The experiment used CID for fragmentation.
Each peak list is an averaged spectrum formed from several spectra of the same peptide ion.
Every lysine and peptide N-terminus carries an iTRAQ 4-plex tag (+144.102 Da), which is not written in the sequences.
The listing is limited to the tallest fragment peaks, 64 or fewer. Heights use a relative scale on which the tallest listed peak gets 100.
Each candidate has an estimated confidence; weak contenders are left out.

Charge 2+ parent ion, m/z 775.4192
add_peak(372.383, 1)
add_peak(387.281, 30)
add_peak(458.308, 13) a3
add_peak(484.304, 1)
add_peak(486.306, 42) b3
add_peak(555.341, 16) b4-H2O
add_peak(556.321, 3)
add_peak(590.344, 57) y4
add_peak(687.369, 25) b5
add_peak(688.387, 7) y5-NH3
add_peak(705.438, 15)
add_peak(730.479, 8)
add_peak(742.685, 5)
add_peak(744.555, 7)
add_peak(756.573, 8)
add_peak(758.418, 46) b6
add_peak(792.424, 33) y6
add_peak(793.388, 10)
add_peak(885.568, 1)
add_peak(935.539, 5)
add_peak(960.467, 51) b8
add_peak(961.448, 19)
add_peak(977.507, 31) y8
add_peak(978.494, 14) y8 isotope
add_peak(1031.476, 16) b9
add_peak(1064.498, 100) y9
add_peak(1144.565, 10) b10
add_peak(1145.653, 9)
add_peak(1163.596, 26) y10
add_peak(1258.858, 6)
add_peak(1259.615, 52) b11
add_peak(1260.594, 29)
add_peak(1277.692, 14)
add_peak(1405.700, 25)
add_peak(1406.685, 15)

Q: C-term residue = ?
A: K = lysine.

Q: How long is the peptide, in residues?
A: The peptide is 12 residues long.

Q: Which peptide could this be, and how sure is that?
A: ELVSNASDALDK
Reliability: very strong, 99%

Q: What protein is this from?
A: Heat shock protein 90-5, chloroplastic (HSP90-5, Q9SIF2), residues 106 to 117.

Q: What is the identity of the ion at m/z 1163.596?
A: The annotation at m/z 1163.596 is y10, which stands for the last 10 residues (VSNASDALDK), charge 1+.